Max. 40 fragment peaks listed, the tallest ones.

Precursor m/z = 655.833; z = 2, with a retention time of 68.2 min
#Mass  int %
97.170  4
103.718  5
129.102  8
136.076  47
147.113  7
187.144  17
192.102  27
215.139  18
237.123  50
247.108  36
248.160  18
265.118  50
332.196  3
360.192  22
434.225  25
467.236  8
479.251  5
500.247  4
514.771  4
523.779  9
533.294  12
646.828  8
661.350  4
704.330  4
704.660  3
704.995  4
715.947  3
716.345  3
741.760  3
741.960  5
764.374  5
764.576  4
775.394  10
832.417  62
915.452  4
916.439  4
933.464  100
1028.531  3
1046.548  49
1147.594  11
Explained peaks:
147.113 y1 +K
248.160 y2 +T
434.225 y4 +GE
533.294 y5 +V
661.350 y6 +Q
775.394 y7 +N
832.417 y8 +G
933.464 y9 +T
467.236 y9^2+
1046.548 y10 +I
523.779 y10^2+
1147.594 y11 +T
265.118 b2 +YT
479.251 b4 +IT
129.102 y1-H2O
915.452 y9-H2O
1028.531 y10-H2O
514.771 y10-H2O^2+
247.108 b2-H2O
360.192 b3-H2O
237.123 a2
646.828 precursor-H2O^2+
187.144 internal TI-CO
215.139 internal TI
136.076 imm. Y
Potential peptides:
1. YTITGNQVGETK: 99%
Calculated monoisotopic mass: 1309.6514 Da; Bond coverage: 10 of 11; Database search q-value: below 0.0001; From protein: Nuclear pore membrane glycoprotein 210 (Gp210, A1Z6H7); Taxon: Drosophila melanogaster; Stretches of unproven order: G9-E10

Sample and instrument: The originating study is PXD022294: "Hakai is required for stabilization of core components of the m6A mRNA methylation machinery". Derived from Drosophila melanogaster. Digestion protease: trypsin. Run on Q Exactive Plus, fragmented with HCD.